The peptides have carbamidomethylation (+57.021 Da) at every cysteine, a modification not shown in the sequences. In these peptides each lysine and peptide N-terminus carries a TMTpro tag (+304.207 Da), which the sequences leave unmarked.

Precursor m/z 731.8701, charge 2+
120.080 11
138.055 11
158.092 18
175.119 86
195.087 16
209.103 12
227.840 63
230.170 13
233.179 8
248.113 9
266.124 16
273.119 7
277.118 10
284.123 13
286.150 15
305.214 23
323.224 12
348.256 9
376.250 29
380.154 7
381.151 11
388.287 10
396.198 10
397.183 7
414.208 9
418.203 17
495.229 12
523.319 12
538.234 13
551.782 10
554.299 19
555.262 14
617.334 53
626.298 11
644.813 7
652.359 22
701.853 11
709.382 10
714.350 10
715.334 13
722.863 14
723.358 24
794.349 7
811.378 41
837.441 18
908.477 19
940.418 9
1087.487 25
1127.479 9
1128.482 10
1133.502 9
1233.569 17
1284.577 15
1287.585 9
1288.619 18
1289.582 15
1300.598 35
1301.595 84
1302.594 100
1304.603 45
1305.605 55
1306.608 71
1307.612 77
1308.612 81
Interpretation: AFEGQAHGADR
Estimated confidence: 0.99
Modified residues: only the fixed ones
Mass error: -2.0 ppm
Matched intensity: 34%
Backbone bonds with an ion: 9 of 10
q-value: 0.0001
Measured neutral mass: 1461.726 Da
Peak identities: 175.12 (y1 +R); 418.20 (y4 +GAD); 555.26 (y5 +H); 626.30 (y6 +A); 811.38 (y8 +GQ); 940.42 (y9 +E); 1087.49 (y10 +F); 376.25 (b1 +A); 523.32 (b2 +F); 652.36 (b3 +E); 709.38 (b4 +G); 837.44 (b5 +Q); 908.48 (b6 +A); 551.78 (b8^2 +HG); 1288.62 (b10 +AD); 644.81 (b10^2); 158.09 (y1-NH3); 273.12 (y2-NH3); 538.23 (y5-NH3); 794.35 (y8-NH3); 397.18 (y8-H2O^2); 348.26 (a1); 722.86 (prec-H2O^2); 723.36 (prec-NH3^2); 266.12 (int. AHG); 381.15 (int. HGAD); 120.08 (immonium F); 305.21 (intact tag)

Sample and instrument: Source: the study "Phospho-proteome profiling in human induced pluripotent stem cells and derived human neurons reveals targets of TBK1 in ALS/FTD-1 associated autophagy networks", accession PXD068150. Sample organism: Homo sapiens. Recorded for this sample: method: TMTpro 18-plex, Orbitrap HCD MS2. For digestion, trypsin was used. Frag. method: HCD.